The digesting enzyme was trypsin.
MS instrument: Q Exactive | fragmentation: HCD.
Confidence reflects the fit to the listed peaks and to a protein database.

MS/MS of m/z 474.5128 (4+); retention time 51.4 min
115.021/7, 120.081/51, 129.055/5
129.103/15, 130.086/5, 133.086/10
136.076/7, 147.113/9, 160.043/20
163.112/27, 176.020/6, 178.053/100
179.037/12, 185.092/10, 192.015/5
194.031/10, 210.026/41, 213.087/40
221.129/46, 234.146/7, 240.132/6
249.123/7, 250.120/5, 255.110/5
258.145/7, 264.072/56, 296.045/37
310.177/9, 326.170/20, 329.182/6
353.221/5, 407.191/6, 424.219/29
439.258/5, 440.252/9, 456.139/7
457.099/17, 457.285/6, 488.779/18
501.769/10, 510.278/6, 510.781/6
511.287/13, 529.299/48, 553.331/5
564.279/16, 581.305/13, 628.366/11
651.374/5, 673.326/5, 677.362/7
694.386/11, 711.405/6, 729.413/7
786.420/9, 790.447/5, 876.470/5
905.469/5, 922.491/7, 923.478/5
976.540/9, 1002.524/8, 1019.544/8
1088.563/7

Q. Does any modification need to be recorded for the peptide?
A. Yes. What should be reported: citrullination on R13.

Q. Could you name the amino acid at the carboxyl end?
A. K, that is, lysine.

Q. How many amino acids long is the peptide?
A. 16 residues in total.

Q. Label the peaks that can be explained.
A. immonium F at 120.081; y1-H2O at 129.103; y1-NH3 at 130.086; immonium Y at 136.076; y1 at 147.113; b2-H2O at 240.132; b2 at 258.145; y2 at 310.177; internal-PDI at 326.170; b3-H2O at 353.221; y3-NH3 at 407.191; y3 at 424.219; internal-PDII at 439.258; b4-H2O at 440.252; y8-NH3++ at 501.769; y8++ at 510.278; y8++ iso1 at 510.781; b5-H2O at 511.287; b5 at 529.299; y4-NH3 at 564.279; y4 at 581.305; b6 at 628.366; y5-NH3 at 677.362; y5 at 694.386; b7-H2O at 711.405; b7 at 729.413; y6-NH3 at 790.447; b8 at 876.470; y7-NH3 at 905.469; y7 at 922.491; y8-NH3 at 1002.524; y8 at 1019.544; b10 at 1088.563

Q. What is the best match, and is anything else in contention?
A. KELSAVTFPDIIR(cit)NYK
Conf.: 90%

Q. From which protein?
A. Signal transducer and activator of transcription 1-alpha/beta (STAT1, P42224), residues 637 to 652.